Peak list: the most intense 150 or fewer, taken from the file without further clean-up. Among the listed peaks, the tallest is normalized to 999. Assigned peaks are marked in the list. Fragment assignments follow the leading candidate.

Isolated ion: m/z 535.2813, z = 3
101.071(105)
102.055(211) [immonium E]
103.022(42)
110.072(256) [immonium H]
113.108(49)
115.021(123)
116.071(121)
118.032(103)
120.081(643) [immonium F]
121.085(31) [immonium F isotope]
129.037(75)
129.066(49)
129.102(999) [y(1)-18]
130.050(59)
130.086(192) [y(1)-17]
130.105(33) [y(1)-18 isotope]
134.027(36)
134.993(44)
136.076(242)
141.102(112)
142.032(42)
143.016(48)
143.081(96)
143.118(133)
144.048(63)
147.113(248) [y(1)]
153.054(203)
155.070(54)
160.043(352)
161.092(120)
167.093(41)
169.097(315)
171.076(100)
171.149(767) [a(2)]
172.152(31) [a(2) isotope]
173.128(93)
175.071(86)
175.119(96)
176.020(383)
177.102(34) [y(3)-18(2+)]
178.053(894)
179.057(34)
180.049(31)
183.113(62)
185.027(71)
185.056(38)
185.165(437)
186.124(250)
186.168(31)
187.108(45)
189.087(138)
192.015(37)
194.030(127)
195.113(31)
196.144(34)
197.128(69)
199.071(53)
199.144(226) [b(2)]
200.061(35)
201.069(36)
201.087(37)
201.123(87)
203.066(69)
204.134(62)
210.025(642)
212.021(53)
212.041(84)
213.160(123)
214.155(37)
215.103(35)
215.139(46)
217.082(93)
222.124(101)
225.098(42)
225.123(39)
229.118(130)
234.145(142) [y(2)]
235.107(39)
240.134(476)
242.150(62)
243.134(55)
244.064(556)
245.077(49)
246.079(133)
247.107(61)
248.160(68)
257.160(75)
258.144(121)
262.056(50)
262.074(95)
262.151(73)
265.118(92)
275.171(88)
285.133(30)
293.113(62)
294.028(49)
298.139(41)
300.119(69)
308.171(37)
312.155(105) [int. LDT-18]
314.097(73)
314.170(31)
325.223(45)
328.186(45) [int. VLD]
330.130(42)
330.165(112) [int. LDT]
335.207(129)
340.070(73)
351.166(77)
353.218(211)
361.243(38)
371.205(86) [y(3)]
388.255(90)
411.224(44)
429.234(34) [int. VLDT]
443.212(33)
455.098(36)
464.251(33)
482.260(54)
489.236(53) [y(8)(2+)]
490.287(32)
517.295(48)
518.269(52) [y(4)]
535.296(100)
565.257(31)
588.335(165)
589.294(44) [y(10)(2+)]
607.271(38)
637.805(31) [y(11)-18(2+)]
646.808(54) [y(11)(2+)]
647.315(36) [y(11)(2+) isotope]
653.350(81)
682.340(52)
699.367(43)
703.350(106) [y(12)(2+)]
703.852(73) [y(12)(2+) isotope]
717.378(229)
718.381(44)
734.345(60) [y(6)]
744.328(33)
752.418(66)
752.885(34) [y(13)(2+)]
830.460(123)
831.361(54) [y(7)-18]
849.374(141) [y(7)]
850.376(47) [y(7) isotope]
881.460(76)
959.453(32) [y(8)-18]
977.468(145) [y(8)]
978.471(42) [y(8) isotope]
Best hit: VVLDTVKDSEFHSK [99%]
Modified residues: none | Formula: C71H114N18O24 | Monoisotopic mass: 1602.8253 Da | Precursor error: -2.0 ppm | Residues whose order the peaks leave open: T5-V6, S9-E10

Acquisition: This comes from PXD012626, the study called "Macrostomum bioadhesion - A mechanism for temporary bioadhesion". Sample from Macrostomum lignano. The sample: strain: DV1; material: adhesive footprints. Protease: trypsin. MS/MS on Q Exactive, fragmentation by HCD.